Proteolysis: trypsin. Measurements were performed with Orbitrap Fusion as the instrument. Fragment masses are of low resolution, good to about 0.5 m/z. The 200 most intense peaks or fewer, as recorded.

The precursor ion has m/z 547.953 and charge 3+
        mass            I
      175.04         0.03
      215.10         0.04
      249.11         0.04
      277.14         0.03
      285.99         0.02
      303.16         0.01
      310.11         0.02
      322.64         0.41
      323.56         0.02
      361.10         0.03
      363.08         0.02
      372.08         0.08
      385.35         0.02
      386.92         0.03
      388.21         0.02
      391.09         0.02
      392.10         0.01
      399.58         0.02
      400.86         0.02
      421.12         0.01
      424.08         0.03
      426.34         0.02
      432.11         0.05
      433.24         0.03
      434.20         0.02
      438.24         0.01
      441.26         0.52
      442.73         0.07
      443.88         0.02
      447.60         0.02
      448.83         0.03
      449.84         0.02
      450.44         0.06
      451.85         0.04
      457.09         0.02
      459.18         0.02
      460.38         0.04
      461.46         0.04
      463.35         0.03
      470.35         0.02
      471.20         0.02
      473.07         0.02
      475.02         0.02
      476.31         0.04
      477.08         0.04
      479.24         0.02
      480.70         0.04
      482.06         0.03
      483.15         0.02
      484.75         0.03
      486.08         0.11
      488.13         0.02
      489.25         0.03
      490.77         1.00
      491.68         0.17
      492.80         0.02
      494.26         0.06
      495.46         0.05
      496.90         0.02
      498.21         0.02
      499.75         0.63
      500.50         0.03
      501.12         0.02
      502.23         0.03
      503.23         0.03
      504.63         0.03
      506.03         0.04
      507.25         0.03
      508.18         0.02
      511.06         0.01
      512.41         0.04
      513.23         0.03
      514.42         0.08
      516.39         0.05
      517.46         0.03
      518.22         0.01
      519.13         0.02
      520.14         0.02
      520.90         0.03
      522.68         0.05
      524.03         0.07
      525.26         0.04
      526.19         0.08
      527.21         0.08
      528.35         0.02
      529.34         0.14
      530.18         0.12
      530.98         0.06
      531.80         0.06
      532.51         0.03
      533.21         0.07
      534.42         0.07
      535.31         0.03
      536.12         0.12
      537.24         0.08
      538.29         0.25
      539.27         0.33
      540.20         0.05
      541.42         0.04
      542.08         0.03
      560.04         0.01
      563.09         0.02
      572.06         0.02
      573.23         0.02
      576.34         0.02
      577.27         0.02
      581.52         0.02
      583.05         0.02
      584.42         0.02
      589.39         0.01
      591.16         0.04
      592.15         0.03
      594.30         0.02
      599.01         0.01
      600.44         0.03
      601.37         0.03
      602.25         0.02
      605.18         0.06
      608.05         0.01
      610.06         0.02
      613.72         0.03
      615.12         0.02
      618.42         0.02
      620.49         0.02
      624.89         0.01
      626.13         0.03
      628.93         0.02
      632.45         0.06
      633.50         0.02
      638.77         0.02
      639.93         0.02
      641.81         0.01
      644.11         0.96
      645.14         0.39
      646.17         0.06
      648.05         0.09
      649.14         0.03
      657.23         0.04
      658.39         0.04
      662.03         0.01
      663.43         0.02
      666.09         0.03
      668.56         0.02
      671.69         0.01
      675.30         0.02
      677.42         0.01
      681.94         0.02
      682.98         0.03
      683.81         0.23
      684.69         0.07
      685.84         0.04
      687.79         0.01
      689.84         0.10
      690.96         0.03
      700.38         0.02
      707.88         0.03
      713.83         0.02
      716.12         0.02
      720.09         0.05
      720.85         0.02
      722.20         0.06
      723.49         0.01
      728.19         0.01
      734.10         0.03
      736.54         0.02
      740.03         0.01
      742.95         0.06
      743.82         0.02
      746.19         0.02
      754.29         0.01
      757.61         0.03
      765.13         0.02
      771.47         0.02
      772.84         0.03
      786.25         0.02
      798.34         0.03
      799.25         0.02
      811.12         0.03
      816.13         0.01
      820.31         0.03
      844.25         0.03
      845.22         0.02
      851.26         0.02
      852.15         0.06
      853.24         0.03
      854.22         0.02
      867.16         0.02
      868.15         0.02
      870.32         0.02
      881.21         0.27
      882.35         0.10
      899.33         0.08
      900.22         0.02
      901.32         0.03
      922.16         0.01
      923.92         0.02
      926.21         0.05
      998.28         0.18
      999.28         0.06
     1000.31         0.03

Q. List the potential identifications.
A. KQAELDITVPDAADR 98%

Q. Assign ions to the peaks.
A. 175.04 (y1), 361.10 (y3), 432.11 (y4), 644.11 (y6), 322.64 (y6++), 844.25 (y8), 457.09 (b4), 798.34 (b7), 899.33 (b8), 998.28 (b9), 499.75 (b9++), 881.21 (b8-H2O), 441.26 (b8-H2O++), 490.77 (b9-H2O++), 539.27 (b10-H2O++), 645.14 (y6 iso1), 799.25 (b7 iso1), 845.22 (y8 iso1), 882.35 (b8-H2O iso1), 900.22 (b8 iso1), 999.28 (b9 iso1)